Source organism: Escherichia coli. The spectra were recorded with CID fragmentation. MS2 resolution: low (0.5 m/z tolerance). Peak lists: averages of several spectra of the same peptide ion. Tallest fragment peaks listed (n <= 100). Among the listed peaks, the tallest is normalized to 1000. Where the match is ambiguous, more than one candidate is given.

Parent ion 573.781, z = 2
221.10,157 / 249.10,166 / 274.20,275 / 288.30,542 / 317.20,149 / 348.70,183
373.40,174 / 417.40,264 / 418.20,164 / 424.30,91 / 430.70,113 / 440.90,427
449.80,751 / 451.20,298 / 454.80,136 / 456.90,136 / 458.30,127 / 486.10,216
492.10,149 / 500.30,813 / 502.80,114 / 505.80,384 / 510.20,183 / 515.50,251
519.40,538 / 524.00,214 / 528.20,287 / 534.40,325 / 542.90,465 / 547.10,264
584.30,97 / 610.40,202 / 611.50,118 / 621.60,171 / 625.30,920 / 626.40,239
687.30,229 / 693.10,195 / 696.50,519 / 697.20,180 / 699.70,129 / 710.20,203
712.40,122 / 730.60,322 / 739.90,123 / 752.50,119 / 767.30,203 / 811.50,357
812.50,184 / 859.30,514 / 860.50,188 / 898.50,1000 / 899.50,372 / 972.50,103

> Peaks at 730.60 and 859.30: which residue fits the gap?
For a gap of 128.70, the match is glutamate (E), with residue mass 129.04.

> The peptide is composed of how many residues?
10 residues.

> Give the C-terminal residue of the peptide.
Arginine, i.e. R.

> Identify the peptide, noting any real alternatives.
  FTSDAAHELR 0.99

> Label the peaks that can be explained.
* 898.50 = y8
* 625.30 = y5
* 500.30 = y9 2+
* 449.80 = y8 2+
* 288.30 = y2
* 696.50 = y6
* 859.30 = b8
* 899.50 = y8 isotope
* 811.50 = y7
* 730.60 = b7
* 451.20 = b4
* 417.40 = y3
* 626.40 = y5 isotope
* 812.50 = y7 isotope
* 249.10 = b2
* 221.10 = a2
* 712.40 = b7-H2O
* 972.50 = b9

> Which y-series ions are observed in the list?
y2, y3, y5, y6, y7, y8 and y9.

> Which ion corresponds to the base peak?
m/z 898.50, ion y8, the last 8 residues (SDAAHELR), charge 1+.

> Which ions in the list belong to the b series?
b2, b4, b7, b8 and b9.